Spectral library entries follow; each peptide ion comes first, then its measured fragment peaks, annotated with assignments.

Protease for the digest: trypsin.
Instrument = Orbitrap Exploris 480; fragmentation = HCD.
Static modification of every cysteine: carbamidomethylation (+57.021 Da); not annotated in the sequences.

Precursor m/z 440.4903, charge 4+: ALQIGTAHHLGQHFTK
-----
- 120.081,0.36 "imm(F)"
- 129.066,0.08
- 129.102,1.00 "y1-H2O"
- 130.086,0.24 "y1-NH3"
- 136.076,0.62
- 141.066,0.10
- 143.118,0.10
- 147.113,0.44 "y1"
- 155.082,0.07
- 157.108,0.08
- 157.134,0.50 "a2"
- 158.093,0.07
- 159.076,0.07
- 171.113,0.07
- 173.129,0.11
- 175.119,0.34
- 183.113,0.09
- 185.129,0.16 "b2"
- 185.165,0.11
- 187.072,0.06
- 195.078,0.07
- 197.128,0.27
- 199.181,0.09
- 200.141,0.07
- 201.123,0.13
- 212.104,0.07
- 213.087,0.06
- 213.160,0.05
- 214.156,0.09
- 218.150,0.06
- 228.135,0.06
- 228.171,0.08
- 228.992,0.09
- 229.118,0.20
- 231.114,0.21
- 234.145,0.06
- 235.144,0.28
- 241.081,0.06
- 244.165,0.33
- 246.182,0.06
- 248.161,0.10 "y2"
- 259.108,0.05
- 262.149,0.07
- 263.139,0.11
- 270.109,0.06
- 271.176,0.11
- 288.203,0.47
- 311.666,0.08
- 322.189,0.14
- 327.206,0.06
- 355.201,0.11
- 358.161,0.06
- 362.205,0.07
- 382.213,0.12
- 390.725,0.10
- 399.210,0.18
- 400.206,0.09
- 412.255,0.09
- 425.215,0.14
- 431.210,0.27
- 431.706,0.20
- 432.197,0.13
- 433.265,0.17
- 437.215,0.22
- 445.235,0.10 "y12 3+"
- 463.195,0.06
- 484.265,0.08 "y8 2+"
- 486.230,0.06
- 488.340,0.06
- 496.240,0.06
- 497.244,0.09
- 509.246,0.10
- 524.283,0.12
- 552.789,0.07 "y9 2+"
- 566.785,0.08
- 578.324,0.06
- 591.302,0.06
- 595.356,0.25
- 603.305,0.12
- 603.819,0.06
- 609.331,0.06
- 610.325,0.06
- 616.379,0.13
- 617.398,0.26
- 622.326,0.12
- 624.304,0.09
- 635.315,0.12
- 653.323,0.34
- 655.328,0.09
- 658.332,0.06 "y12-H2O 2+"
- 667.338,0.19 "y12 2+"
- 680.366,0.07
- 681.335,0.09
- 717.359,0.13 "y6"
- 726.451,0.16
- 768.347,0.52
- 780.452,0.15
- 823.505,0.06
- 830.460,0.08 "y7"
- 967.505,0.06 "y8"
-----
Chance of being right: 0.99

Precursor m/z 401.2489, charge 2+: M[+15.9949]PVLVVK
-----
- 120.048,0.03 "a1"
- 120.081,0.08
- 125.071,0.04
- 129.067,0.02
- 129.102,0.61 "y1-H2O"
- 130.086,0.51 "y1-NH3"
- 136.076,0.39
- 136.088,0.03
- 137.084,0.02
- 147.101,0.01
- 147.113,0.86 "y1"
- 153.103,0.03
- 158.092,0.03
- 160.291,0.02
- 169.134,0.04
- 171.149,0.03
- 175.119,0.15
- 178.088,0.02
- 179.117,0.02
- 181.097,0.11 "b2-CH4SO"
- 185.164,0.04
- 193.053,0.02
- 197.128,0.18
- 199.181,0.05
- 201.123,0.02
- 207.111,0.03
- 213.160,0.06
- 217.100,0.07 "a2"
- 221.129,0.02
- 223.108,0.04
- 224.138,0.02
- 227.175,0.03
- 228.172,0.04 "y2-H2O"
- 228.967,0.05
- 228.997,0.04
- 229.154,0.02 "y2-NH3"
- 245.096,0.06 "b2"
- 246.181,0.38 "y2"
- 248.161,0.03
- 251.102,0.02
- 252.135,0.04
- 280.167,0.05 "b3-CH4SO"
- 284.197,0.12
- 288.203,0.02
- 292.202,0.08
- 310.212,0.19 "int(PVL)"
- 312.229,0.07 "int(VLV)"
- 320.197,0.23
- 321.155,0.03
- 322.207,0.02
- 327.732,0.19 "y6 2+"
- 332.722,0.12
- 333.228,0.03
- 338.184,0.03
- 344.164,0.11 "b3"
- 345.250,0.21 "y3"
- 346.723,0.05
- 348.193,0.07
- 360.242,0.03
- 366.255,0.02
- 369.203,0.01
- 369.249,1.00 "precursor-CH4SO 2+"
- 369.310,0.04
- 381.287,0.04
- 383.731,0.07
- 392.243,0.03 "precursor-H2O 2+"
- 392.738,0.11 "precursor-NH3 2+"
- 393.248,0.08 "b4-CH4SO"
- 409.282,0.18 "int(PVLV)"
- 419.264,0.03
- 422.209,0.04
- 429.251,0.03 "a4"
- 439.231,0.08
- 440.225,0.02
- 447.262,0.04
- 457.248,0.07 "b4"
- 458.332,0.15 "y4"
- 464.325,0.07
- 480.355,0.02
- 492.318,0.40 "b5-CH4SO"
- 508.351,0.05 "int(PVLVV)"
- 511.297,0.02
- 518.335,0.04
- 521.278,0.04
- 528.320,0.04 "a5"
- 539.294,0.02
- 552.313,0.08
- 556.317,0.13 "b5"
- 557.405,0.18 "y5"
- 563.393,0.20
- 567.384,0.13
- 591.386,0.44 "b6-CH4SO"
- 591.500,0.03
- 609.398,0.03
- 639.345,0.19
- 654.454,0.32 "y6"
- 671.350,0.07
- 688.328,0.02
-----
Chance of being right: 0.99

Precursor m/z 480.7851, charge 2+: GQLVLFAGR
-----
- 120.081,0.09 "imm(F)"
- 123.241,0.01
- 129.066,0.12 "int(AG)"
- 129.102,0.03
- 130.086,0.01
- 136.076,0.03
- 141.066,0.07
- 147.114,0.01
- 152.035,0.06
- 158.093,0.07 "a2"
- 169.061,0.31 "b2-NH3"
- 172.110,0.01
- 175.119,0.08 "y1"
- 185.165,0.12 "int(LV-CO)"
- 186.069,0.02
- 186.087,1.00 "b2"
- 197.129,0.02
- 205.099,0.01
- 213.160,0.08 "int(LV)"
- 215.114,0.03 "y2-NH3"
- 219.113,0.02 "int(FA)"
- 222.127,0.01
- 228.979,0.07
- 231.113,0.03
- 232.142,0.05 "y2"
- 233.165,0.02 "int(LF-CO)"
- 253.144,0.01
- 254.150,0.07
- 261.160,0.03 "int(LF)"
- 262.121,0.02
- 276.134,0.01 "int(FAG)"
- 281.159,0.01 "b3-H2O"
- 282.141,0.05 "b3-NH3"
- 286.150,0.07 "y3-NH3"
- 299.171,0.31 "b3"
- 303.177,0.09 "y3"
- 324.194,0.01
- 326.245,0.03 "int(LVL)"
- 332.199,0.02 "int(LFA)"
- 335.208,0.02
- 353.219,0.05
- 360.228,0.02 "int(VLF)"
- 370.245,0.01 "a4"
- 398.238,0.02 "b4"
- 433.221,0.04 "y4-NH3"
- 443.267,0.02
- 443.775,0.01
- 450.246,0.34 "y4"
- 463.270,0.01
- 466.294,0.01
- 503.317,0.02
- 546.302,0.03 "y5-NH3"
- 563.249,0.02
- 563.330,0.75 "y5"
- 563.446,0.01
- 597.407,0.01
- 616.397,0.01
- 645.378,0.02 "y6-NH3"
- 662.398,0.59 "y6"
- 664.724,0.01
- 775.482,0.56 "y7"
-----
Chance of being right: 0.99

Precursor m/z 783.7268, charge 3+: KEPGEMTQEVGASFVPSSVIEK
-----
- 120.081,0.33 "imm(F)"
- 129.102,0.36 "y1-H2O"
- 130.086,0.07 "y1-NH3"
- 136.076,0.17
- 143.118,0.04
- 147.113,0.17 "y1"
- 157.097,0.04 "int(VG)"
- 159.092,0.05
- 171.112,0.05
- 173.092,0.11
- 175.119,0.08
- 183.150,0.06
- 187.144,0.26
- 199.181,0.07
- 201.124,0.04 "int(EV-CO)"
- 207.113,0.06 "int(SF-CO)"
- 215.139,0.14 "int(IE-CO)"
- 216.098,0.04 "int(GAS)"
- 219.149,0.04
- 227.176,0.04
- 228.989,0.06
- 229.119,0.04 "int(EV)"
- 230.115,0.05 "int(TQ)"
- 233.096,0.04 "int(MT)"
- 235.108,0.06 "int(SF)"
- 240.134,0.19 "b2-H2O"
- 243.134,0.04 "int(IE)"
- 254.114,0.04
- 258.108,0.04 "int(QE)"
- 258.145,0.09 "b2"
- 261.090,0.13 "int(EM)"
- 272.173,0.06
- 276.155,0.05 "y2"
- 284.123,0.06 "int(EPG)"
- 286.177,0.10
- 301.189,0.04
- 310.176,0.09
- 328.225,0.05
- 343.198,0.05
- 353.183,0.07
- 371.191,0.12 "int(VPSS)"
- 374.173,0.08
- 380.216,0.16 "y7 2+"
- 389.146,0.04
- 389.241,0.07 "y3"
- 484.279,0.10 "int(PSSVI)"
- 515.729,0.10 "b9 2+"
- 541.263,0.07 "b5"
- 565.266,0.04 "b10 2+"
- 575.341,0.05 "y5"
- 593.769,0.06 "b11 2+"
- 605.272,0.15
- 613.318,0.09 "int(PSSVIE)"
- 644.278,0.04
- 662.375,0.07 "y6"
- 663.796,0.05 "b13-H2O 2+"
- 672.299,0.05 "b6"
- 672.810,0.04 "b13 2+"
- 704.347,0.04
- 706.343,0.06
- 719.372,0.04
- 741.416,0.05 "y7-H2O"
- 745.416,0.04
- 755.330,0.04 "b7-H2O"
- 759.425,1.00 "y7"
- 773.319,0.14
- 774.422,0.06
- 774.901,0.05
- 811.414,0.08
- 849.381,0.05
- 858.493,0.25 "y8"
- 860.941,0.04
- 872.382,0.05
- 901.403,0.09 "b8"
- 950.422,0.04
- 954.478,0.04
- 966.504,0.04
- 968.486,0.04
- 1001.456,0.07
- 1002.471,0.04
- 1005.566,0.12 "y9"
- 1030.457,0.29 "b9"
- 1033.461,0.04
- 1067.566,0.04
- 1079.444,0.05
- 1092.591,0.19 "y10"
- 1110.574,0.07
- 1129.517,0.10 "b10"
- 1142.560,0.04
- 1143.567,0.06
- 1163.635,0.04 "y11"
- 1166.583,0.12
- 1167.583,0.27
- 1186.533,0.06 "b11"
- 1192.547,0.04
- 1220.651,0.17 "y12"
- 1256.658,0.05
- 1257.601,0.06 "b12"
- 1280.666,0.11
- 1326.606,0.09 "b13-H2O"
-----
Chance of being right: 0.99

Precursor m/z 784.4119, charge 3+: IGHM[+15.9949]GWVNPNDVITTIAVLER
-----
- 120.081,0.04
- 129.103,0.02
- 130.065,0.05
- 136.076,0.04
- 159.093,0.03 "imm(W)"
- 167.082,0.02
- 175.120,0.14 "y1"
- 184.109,0.03 "int(NP-CO)"
- 185.092,0.03 "int(TT-H2O)"
- 185.129,0.03 "int(IA)"
- 185.165,0.03
- 187.145,0.04 "int(IT-CO)"
- 197.128,0.02 "int(IT-H2O)"
- 203.102,0.02 "int(TT)"
- 207.113,0.06
- 212.103,0.14 "int(NP)"
- 215.139,0.05 "int(IT)"
- 228.960,0.02
- 228.993,0.04
- 235.108,0.05
- 243.135,0.02 "int(LE)"
- 280.166,0.02
- 284.198,0.02 "int(IAV)"
- 287.134,0.02 "y2-NH3"
- 298.177,0.03
- 304.161,0.05 "y2"
- 306.145,0.06
- 308.173,0.06 "b3"
- 310.102,0.06
- 327.130,0.57 "int(PND)"
- 357.251,0.03
- 381.177,0.07
- 385.194,0.02
- 387.226,0.02 "int(TTIA)"
- 398.202,0.06
- 400.217,0.03 "y3-NH3"
- 407.120,0.02
- 409.173,0.02
- 417.246,0.09 "y3"
- 424.147,0.04
- 426.198,0.11 "int(PNDV)"
- 441.172,0.13 "int(NPND)"
- 447.699,0.02 "b8-NH3 2+"
- 455.204,0.06 "b4"
- 456.212,0.06 "b8 2+"
- 504.743,0.03 "b9 2+"
- 512.230,0.04 "b5"
- 516.314,0.15 "y4"
- 539.278,0.03 "int(PNDVI)"
- 540.246,0.04
- 562.262,0.02
- 562.747,0.03
- 587.352,0.40 "y5"
- 596.768,0.03
- 604.257,0.02
- 605.281,0.03
- 610.274,0.03 "b11-H2O 2+"
- 610.759,0.09 "b11-NH3 2+"
- 612.275,0.03
- 619.274,0.31 "b11 2+"
- 634.311,0.03 "b6-CH4SO"
- 646.296,0.04
- 653.321,0.02
- 654.815,0.05
- 660.298,0.05 "b12-NH3 2+"
- 668.809,0.11 "b12 2+"
- 684.295,0.03
- 698.308,0.10 "b6"
- 700.435,0.26 "y6"
- 706.369,0.02
- 720.908,0.02 "y13 2+"
- 733.374,0.06 "b7-CH4SO"
- 741.312,0.04
- 767.372,0.02
- 769.386,0.05 "a7"
- 797.375,0.24 "b7"
- 798.368,0.12
- 801.483,0.36 "y7"
- 847.419,0.12 "b8-CH4SO"
- 858.500,0.03
- 883.432,0.03
- 894.396,0.06 "b8-NH3"
- 902.531,1.00 "y8"
- 911.420,0.50 "b8"
- 965.470,0.02
- 997.599,0.02 "y9-H2O"
- 1015.614,0.70 "y9"
- 1114.684,0.13 "y10"
- 1173.555,0.03
- 1220.529,0.03
- 1229.709,0.12 "y11"
- 1237.541,0.09 "b11"
- 1239.569,0.02
- 1272.632,0.02
- 1319.584,0.02 "b12-NH3"
- 1336.622,0.07 "b12"
- 1343.749,0.05 "y12"
- 1440.803,0.02 "y13"
- 1441.829,0.03
- 1449.717,0.02
-----
Chance of being right: 0.99